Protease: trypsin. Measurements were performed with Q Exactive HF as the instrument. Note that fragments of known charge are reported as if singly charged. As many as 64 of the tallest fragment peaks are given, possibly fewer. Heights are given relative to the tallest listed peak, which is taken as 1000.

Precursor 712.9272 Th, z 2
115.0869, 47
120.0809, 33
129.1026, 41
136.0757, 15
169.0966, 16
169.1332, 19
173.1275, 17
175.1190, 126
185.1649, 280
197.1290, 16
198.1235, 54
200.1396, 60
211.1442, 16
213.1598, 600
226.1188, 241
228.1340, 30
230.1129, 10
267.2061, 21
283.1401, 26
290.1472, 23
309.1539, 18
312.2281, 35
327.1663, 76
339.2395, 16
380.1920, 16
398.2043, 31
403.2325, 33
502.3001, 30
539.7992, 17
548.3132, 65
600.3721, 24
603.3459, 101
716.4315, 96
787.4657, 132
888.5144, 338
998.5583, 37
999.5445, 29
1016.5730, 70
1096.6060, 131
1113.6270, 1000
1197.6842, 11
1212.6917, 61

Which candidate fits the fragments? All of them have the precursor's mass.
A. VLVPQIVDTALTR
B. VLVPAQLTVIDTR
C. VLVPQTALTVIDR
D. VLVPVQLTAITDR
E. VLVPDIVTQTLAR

VLVPQTALTVIDR (C). Matched b and y ions stand at 7 for A, 7 for B, 13 for C, 7 for D and 6 for E.

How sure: firm, 99%
Peaks accounted for: y1 175.1190; y2 290.1472; y3 403.2325; y4 502.3001; y5 603.3459; y6 716.4315; y7 787.4657; y8 888.5144; y9 1016.5730; y10 1113.6270; y11 1212.6917; b2 213.1598; b3 312.2281; y9-H2O 998.5583; y9-NH3 999.5445; y10-NH3 1096.6060; y10-H2O++ 548.3132; a2 185.1649; int. VP-CO 169.1332; int. VP 197.1290; int. PQ-CO 198.1235; int. PQ 226.1188; int. QT 230.1129; int. PQT-H2O 309.1539; int. PQT 327.1663; int. PQTA 398.2043